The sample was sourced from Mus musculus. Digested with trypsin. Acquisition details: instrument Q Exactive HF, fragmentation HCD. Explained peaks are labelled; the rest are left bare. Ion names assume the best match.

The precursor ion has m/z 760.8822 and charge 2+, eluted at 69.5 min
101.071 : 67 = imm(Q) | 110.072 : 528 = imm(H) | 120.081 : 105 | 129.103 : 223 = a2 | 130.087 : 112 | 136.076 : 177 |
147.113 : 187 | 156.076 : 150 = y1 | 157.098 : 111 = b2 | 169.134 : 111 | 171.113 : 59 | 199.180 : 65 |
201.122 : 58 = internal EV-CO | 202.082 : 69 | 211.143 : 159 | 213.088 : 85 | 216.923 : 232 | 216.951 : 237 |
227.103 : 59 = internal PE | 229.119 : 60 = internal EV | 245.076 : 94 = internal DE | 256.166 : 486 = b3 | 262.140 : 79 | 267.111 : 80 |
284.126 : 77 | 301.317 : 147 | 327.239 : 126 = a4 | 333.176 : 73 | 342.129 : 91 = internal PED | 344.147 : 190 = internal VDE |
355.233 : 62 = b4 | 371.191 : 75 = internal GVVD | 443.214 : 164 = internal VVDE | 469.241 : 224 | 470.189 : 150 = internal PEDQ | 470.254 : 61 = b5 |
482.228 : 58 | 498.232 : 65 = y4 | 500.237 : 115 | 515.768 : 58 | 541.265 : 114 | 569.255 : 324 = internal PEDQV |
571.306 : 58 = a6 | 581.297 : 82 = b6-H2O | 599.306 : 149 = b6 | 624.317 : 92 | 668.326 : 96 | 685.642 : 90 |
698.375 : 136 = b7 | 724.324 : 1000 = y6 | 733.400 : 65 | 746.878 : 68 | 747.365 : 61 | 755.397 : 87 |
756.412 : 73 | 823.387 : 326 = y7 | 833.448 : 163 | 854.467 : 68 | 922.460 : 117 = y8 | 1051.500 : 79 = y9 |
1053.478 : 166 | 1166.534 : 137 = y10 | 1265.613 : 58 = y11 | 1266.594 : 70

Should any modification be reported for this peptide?
Modifications to report: none.

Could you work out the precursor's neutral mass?
Neutral mass: 1519.750 Da; formula: (m/z − 1.00728) × 2.

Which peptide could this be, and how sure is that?
- VGVVDEVVPEDQVH 99%